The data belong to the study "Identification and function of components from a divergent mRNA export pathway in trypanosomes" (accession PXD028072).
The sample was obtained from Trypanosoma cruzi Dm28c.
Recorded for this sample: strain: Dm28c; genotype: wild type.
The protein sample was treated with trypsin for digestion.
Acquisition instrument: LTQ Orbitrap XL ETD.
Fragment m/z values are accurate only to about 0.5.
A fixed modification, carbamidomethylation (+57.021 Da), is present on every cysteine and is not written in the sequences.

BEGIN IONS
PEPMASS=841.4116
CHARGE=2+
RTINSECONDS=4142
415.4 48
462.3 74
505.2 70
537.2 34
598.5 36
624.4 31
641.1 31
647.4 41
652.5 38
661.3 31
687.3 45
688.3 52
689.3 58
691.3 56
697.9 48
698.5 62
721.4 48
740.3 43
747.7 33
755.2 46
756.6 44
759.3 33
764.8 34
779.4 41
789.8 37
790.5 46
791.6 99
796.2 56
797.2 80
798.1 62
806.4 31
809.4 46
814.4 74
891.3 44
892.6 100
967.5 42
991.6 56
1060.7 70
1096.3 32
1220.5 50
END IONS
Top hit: (ac)-SFEVADVTTEVDLSK (high)
Modifications: acetylation on the N-terminus | Elemental formula: C73H116N16O29 | Calculated mass: 1680.8094 Da | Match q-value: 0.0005 | Taxon: Trypanosoma cruzi
Fragment annotation: 892.6 -> y8, 791.6 -> y7, 462.3 -> y4, 505.2 -> b4, 991.6 -> y9, 691.3 -> b6, 1220.5 -> b11, 790.5 -> b7, 891.3 -> b8